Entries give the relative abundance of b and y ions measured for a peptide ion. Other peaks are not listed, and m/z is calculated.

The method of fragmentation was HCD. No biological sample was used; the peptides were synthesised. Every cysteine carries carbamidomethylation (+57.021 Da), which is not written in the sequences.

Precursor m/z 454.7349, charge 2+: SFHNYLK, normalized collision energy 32
147.1128 76 y1+
235.1077 9 b2+
260.1969 12 y2+
337.6847 100 y5++
372.1666 23 b3+
411.2189 19 y6++
423.2602 13 y3+
486.2096 24 b4+
537.3031 31 y4+
649.2729 41 b5+
674.3621 59 y5+
762.3569 14 b6+

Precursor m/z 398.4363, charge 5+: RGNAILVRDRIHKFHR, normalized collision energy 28
156.5926 2 y2++
164.5900 1 b3++
175.1190 16 y1+
214.1299 7 b2+
230.1268 4 y3++
294.1743 5 y4++
312.1779 14 y2+
328.1728 23 b3+
331.8666 2 y7+++
332.5297 1 b9+++
362.7037 1 y5++
384.5634 2 b10+++
399.2099 44 b4+
419.2458 1 y6++
422.2581 1 b11+++
455.2654 10 y10+++
459.2463 14 y3+
467.9444 11 b12+++
492.9601 100 y11+++
497.2963 2 y7++
498.2909 4 b9++
510.6427 13 b13+++
512.2939 3 b5+
530.6548 31 y12+++
554.3339 12 y13+++
554.8098 1 y8++
559.6655 1 b14+++
587.3412 3 y4+
592.3481 1 y14+++
611.3553 3 y15+++
724.4001 1 y5+
837.4842 1 y6+

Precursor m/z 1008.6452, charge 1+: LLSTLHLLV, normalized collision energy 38
227.1754 100 b2+
314.2074 15 b3+
415.2551 39 b4+
481.3133 14 y4+
528.3392 18 b5+
665.3981 99 b6+
778.4822 26 b7+

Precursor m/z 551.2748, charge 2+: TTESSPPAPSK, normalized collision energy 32
147.1128 4 y1+
203.1026 42 b2+
234.1448 4 y2+
298.6738 11 y6++
331.1976 45 y3+
332.1452 5 b3+
342.1898 1 y7++
402.2347 5 y4+
419.1772 3 b4+
450.2271 2 y9++
499.2875 16 y5+
500.7509 1 y10++
506.2093 1 b5+
596.3402 100 y6+
603.2620 1 b6+
683.3723 26 y7+
770.4043 51 y8+
899.4469 65 y9+
1000.4946 4 y10+

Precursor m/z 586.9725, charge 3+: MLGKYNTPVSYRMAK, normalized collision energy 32
147.1128 32 y1+
245.1318 26 b2+
349.1904 12 y3+
378.1971 6 y6++
404.7047 10 b7++
453.2311 5 b8++
476.2577 46 y8++
526.7815 5 y9++
546.2813 14 b10++
583.8030 7 y10++
665.3347 29 y11++
668.3549 13 y5+
707.3545 8 b6+
729.3821 9 y12++
755.3868 100 y6+
757.8928 100 y13++
808.4022 28 b7+
814.4349 51 y14++
854.4553 33 y7+
951.5081 91 y8+
1052.5558 10 y9+
1166.5986 18 y10+
1329.6620 10 y11+

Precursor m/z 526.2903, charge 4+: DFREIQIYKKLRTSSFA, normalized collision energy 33
237.1234 12 y2+
395.1981 10 b6++
451.7402 5 b7++
481.2769 5 y12+++
519.3087 5 y9++
548.2463 29 b4+
600.8404 16 y10++
614.0195 11 y15+++
622.6793 100 b15+++
657.3824 16 y11++
661.3304 18 b5+
663.0423 34 y16+++
671.7021 70 b16+++
721.4117 7 y12++
789.3890 19 b6+
902.4730 11 b7+
1065.5364 9 b8+

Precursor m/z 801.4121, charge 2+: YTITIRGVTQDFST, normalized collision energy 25
120.0655 8 y1+
207.0975 54 y2+
265.1183 43 b2+
354.1660 12 y3+
378.2024 5 b3+
469.1929 9 y4+
479.2500 14 b4+
567.3193 4 b10++
592.3341 4 b5+
597.2515 11 y5+
624.8328 100 b11++
669.3566 5 y12++
698.3670 25 b12++
719.8804 4 y13++
741.8830 37 b13++
748.4352 33 b6+
805.4567 5 b7+
854.3890 6 y8+
904.5251 72 b8+
1005.5728 31 b9+
1010.4902 24 y9+
1123.5742 12 y10+
1133.6313 39 b10+
1224.6219 30 y11+
1248.6583 66 b11+
1337.7059 15 y12+
1395.7267 42 b12+
1438.7537 2 y13+
1482.7587 1 b13+

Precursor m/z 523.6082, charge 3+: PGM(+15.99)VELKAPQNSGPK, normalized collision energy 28
147.1128 4 y1+
155.0815 15 b2+
244.1656 8 y2+
301.1870 2 y3+
302.1169 21 b3+
364.1903 82 y7++
386.2071 3 b7++
388.2191 2 y4+
399.7089 33 y8++
401.1853 15 b4+
421.7257 48 b8++
463.7563 13 y9++
470.2520 3 b9++
520.2984 38 y10++
530.2279 26 b5+
584.8196 15 y11++
630.3206 9 y6+
634.3539 30 y12++
643.3120 22 b6+
663.3295 4 b13++
707.8716 27 y13++
727.3734 100 y7+
736.3823 77 y14++
771.4069 12 b7+
798.4105 40 y8+
842.4440 9 b8+
926.5054 4 y9+

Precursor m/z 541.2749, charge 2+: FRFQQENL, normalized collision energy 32
132.1019 28 y1+
246.1448 27 y2+
290.1555 16 b4++
304.1768 48 b2+
354.1848 14 b5++
375.1874 1 y3+
418.7061 8 b6++
451.2452 19 b3+
475.7276 2 b7++
579.3038 97 b4+
707.3624 90 b5+
836.4050 100 b6+
950.4479 54 b7+

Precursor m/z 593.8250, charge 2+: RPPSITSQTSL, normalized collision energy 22
132.1019 11 y1+
219.1339 81 y2+
254.1611 5 b2+
320.1816 36 y3+
351.2139 2 b3+
434.2378 21 b8++
438.2459 3 b4+
448.2402 5 y4+
484.7616 100 b9++
528.2776 74 b10++
535.2722 9 y5+
551.3300 22 b5+
636.3199 11 y6+
652.3777 22 b6+
739.4097 13 b7+
749.4039 3 y7+
867.4683 75 b8+
933.4888 4 y9+
968.5160 100 b9+
1055.5480 22 b10+

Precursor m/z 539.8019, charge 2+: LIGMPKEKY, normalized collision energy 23
182.0812 52 y1+
227.1754 28 b2+
284.1969 13 b3+
310.1761 4 y2+
415.2374 6 b4+
426.7178 18 y7++
439.2187 2 y3+
449.2650 4 b8++
483.2599 16 y8++
512.2901 3 b5+
664.3665 41 y5+
769.4277 2 b7+
795.4069 4 y6+
852.4284 100 y7+
965.5125 5 y8+